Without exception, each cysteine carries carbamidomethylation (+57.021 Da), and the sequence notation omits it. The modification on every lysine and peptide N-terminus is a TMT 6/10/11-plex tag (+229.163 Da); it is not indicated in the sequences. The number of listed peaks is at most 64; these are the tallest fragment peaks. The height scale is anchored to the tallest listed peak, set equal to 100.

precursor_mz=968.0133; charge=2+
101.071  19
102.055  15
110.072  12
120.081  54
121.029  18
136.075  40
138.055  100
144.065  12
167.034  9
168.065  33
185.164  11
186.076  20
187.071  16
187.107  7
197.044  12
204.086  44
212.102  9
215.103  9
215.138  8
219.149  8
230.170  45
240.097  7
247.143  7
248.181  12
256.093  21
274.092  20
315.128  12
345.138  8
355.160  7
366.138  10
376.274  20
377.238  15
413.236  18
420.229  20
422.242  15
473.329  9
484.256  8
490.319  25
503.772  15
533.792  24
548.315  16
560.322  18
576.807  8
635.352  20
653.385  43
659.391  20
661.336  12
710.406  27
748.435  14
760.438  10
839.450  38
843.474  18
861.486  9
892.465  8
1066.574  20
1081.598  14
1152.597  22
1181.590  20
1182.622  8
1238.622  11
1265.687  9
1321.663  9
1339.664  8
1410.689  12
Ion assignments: 377.238 = b1; 490.319 = b2; 653.385 = b3; 710.406 = b4; 839.450 = b5; 1066.574 = b7; 1181.590 = b8; 1238.622 = b9; 1339.664 = b10; 1321.663 = b10-H2O; 315.128 = int. GEQ; 345.138 = int. DGTA; 101.071 = Q immonium; 102.055 = E immonium; 120.081 = F immonium; 136.075 = Y immonium; 230.170 = tag ion
Best hit: FLYGEQVDGTAFVIF
How sure: 99%
Chemical formula: C91[13C]4H136N17[15N]O25
Monoisotopic mass: 1934.0029 Da
Mass error: +4.7 ppm
Intensity explained: 35%
Protein: Complement C3 (C3, Q2UVX4)
Protein's organism: Bos taurus

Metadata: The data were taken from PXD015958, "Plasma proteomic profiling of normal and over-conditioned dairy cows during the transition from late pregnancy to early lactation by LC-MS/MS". Source species: Bos taurus. The study asks how the plasma proteome of dairy cows changes during the transition from late pregnancy to early lactation, and whether it differs between over-conditioned (high body condition score) and normal cows. Plasma from 5 cows per group at days -49, +7 and +21 relative to calving was measured by TMT 10plex quantitative proteomics, with a pooled internal standard in each plex. Plasma proteins reduced (DTT), alkylated (IAA), acetone-precipitated, trypsin-digested, TMT 10plex labelled with a pooled internal standard (126); nano-LC C18 120 min gradient, Q Exactive Plus, positive mode, DDA Top8, HCD. Sample details: strain: Holstein; material: blood plasma. The protein sample was treated with trypsin for digestion. Measurements were performed with Q Exactive Plus as the instrument.